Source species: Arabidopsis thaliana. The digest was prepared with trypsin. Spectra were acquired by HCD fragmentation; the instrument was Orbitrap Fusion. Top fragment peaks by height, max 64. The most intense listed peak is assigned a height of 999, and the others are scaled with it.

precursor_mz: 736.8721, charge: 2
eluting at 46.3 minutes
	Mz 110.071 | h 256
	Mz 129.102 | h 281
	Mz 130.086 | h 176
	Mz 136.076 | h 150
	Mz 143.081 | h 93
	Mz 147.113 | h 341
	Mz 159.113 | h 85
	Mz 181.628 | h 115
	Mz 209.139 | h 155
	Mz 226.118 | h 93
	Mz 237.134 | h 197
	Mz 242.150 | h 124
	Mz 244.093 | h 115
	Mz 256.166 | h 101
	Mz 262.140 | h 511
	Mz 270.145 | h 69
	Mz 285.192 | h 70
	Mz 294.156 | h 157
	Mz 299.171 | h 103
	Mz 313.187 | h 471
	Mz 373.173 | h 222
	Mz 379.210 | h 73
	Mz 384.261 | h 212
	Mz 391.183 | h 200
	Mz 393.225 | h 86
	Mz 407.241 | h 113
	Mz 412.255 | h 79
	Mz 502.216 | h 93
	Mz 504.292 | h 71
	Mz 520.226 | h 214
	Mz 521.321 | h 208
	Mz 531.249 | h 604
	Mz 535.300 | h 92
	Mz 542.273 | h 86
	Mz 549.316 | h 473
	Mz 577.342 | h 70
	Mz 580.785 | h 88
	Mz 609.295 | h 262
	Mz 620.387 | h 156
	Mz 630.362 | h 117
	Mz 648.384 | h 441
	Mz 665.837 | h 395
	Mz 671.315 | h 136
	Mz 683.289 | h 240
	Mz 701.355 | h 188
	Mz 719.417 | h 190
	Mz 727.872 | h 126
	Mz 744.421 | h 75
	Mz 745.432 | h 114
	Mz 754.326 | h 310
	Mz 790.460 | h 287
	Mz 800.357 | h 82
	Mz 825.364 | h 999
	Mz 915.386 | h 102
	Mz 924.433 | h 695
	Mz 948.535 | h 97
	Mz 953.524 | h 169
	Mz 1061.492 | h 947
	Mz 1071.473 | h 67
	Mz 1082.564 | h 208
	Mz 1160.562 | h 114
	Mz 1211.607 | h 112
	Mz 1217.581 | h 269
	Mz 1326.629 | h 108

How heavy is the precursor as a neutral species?
From (m/z − 1.00728) × 2 we get 1471.730 Da.

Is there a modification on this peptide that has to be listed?
No modifications to list.

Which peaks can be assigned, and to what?
110.071 imm(H); 129.102 y1-H2O; 130.086 y1-NH3; 136.076 imm(Y); 143.081 b2; 147.113 y1; 209.139 int VH-CO; 237.134 int VH; 242.150 int ALG; 256.166 b3; 262.140 y2; 285.192 a4; 294.156 int GVH; 313.187 b4; 373.173 y3-H2O; 379.210 int HVAA; 384.261 a5; 391.183 y3; 393.225 int GVHV; 407.241 int LGVH; 412.255 b5; 502.216 y4-H2O; 520.226 y4; 521.321 a6; 531.249 y9^2; 549.316 b6; 580.785 y10^2; 609.295 y11^2; 620.387 a7; 648.384 b7; 665.837 y12^2; 683.289 y5; 701.355 y13^2; 719.417 b8; 727.872 precursor-H2O^2; 754.326 y6; 790.460 b9; 825.364 y7; 924.433 y8; 953.524 b10; 1061.492 y9; 1082.564 b11; 1160.562 y10; 1211.607 b12; 1217.581 y11; 1326.629 b13

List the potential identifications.
1. AALGVHVAAYEEDK [99%]

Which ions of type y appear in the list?
y1, y2, y3, y4, y5, y6, y7, y8, y9, y10, y11, y12 and y13.